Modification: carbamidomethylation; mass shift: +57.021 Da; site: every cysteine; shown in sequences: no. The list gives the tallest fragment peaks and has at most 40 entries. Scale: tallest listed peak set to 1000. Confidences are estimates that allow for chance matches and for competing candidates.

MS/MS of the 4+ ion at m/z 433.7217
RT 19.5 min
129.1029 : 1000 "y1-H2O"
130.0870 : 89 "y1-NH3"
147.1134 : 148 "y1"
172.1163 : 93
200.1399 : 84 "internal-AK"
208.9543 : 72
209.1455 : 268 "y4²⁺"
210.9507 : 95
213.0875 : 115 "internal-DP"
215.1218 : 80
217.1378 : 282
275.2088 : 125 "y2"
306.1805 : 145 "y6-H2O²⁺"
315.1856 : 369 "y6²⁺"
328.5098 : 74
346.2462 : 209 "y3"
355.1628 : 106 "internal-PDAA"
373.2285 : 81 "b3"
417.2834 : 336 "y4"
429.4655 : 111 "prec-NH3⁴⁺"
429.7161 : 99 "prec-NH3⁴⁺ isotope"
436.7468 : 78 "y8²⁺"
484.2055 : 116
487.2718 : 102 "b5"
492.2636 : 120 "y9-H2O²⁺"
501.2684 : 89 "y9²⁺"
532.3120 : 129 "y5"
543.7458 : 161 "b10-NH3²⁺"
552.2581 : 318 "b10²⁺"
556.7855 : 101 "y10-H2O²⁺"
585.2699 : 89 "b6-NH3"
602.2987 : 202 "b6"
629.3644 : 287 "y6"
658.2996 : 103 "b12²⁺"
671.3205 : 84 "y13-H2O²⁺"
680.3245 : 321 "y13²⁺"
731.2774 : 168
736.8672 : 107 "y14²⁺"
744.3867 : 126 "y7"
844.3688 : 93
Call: KMLGGDEEKDPDAAKK 0.99
Chemical formula: C72H122N20O27S
Calculated mass: 1730.8509 Da
Bond coverage: 13 of 15
Species: Homo sapiens
Observed mass: 1730.858 Da
Order not fixed by the main ion series: K1-M2

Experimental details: Material from Homo sapiens was analysed. Ion dissociation was performed by HCD.